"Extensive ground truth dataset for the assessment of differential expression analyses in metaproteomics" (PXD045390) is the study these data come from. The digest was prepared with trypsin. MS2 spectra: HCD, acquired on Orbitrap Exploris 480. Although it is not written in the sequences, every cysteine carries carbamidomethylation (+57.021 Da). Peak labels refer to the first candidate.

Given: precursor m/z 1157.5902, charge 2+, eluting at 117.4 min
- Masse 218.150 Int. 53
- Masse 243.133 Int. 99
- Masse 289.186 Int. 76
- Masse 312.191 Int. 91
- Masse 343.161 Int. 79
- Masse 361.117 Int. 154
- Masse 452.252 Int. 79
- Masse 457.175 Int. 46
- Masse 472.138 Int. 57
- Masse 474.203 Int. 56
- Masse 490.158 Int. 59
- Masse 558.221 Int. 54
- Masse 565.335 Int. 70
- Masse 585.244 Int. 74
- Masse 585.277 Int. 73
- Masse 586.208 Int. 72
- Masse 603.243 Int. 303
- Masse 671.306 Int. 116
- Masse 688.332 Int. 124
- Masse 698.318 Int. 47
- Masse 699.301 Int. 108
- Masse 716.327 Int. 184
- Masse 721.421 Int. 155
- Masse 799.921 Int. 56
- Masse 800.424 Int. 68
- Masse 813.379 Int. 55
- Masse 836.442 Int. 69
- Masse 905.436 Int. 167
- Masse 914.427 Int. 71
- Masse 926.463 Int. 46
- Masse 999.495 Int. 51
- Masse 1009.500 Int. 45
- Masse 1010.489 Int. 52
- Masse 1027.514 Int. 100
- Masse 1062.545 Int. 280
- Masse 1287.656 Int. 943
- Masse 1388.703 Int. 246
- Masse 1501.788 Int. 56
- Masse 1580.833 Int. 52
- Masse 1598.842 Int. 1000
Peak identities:
* 218.150 = y2 +AK
* 289.186 = y3 +A
* 452.252 = y4 +Y
* 565.335 = y5 +L
* 721.421 = y7 +GV
* 1062.545 = y10 +PDE
* 1287.656 = y12 +PQ
* 1388.703 = y13 +T
* 1501.788 = y14 +L
* 1598.842 = y15 +P
* 799.921 = y15^2+
* 243.133 = b2 +LE
* 603.243 = b5 +MND
* 716.327 = b6 +L
* 813.379 = b7 +P
* 926.463 = b8 +L
* 1027.514 = b9 +T
* 1580.833 = y15-H2O
* 698.318 = b6-H2O
* 699.301 = b6-NH3
* 1009.500 = b9-H2O
* 1010.489 = b9-NH3
* 688.332 = a6
* 312.191 = int(PLT)
* 343.161 = int(NDL)
* 361.117 = int(MND)
* 474.203 = int(MNDL)
* 490.158 = int(EMND)
* 800.424 = y15^2+ M+1
Call: LEMNDLPLTPQPDEGVLYAAK [more likely than not]; or LEMNDLPLTPQPEDGVLYAAK [less likely]
Different peptides fit this precursor.
Observed mass: 2313.166 Da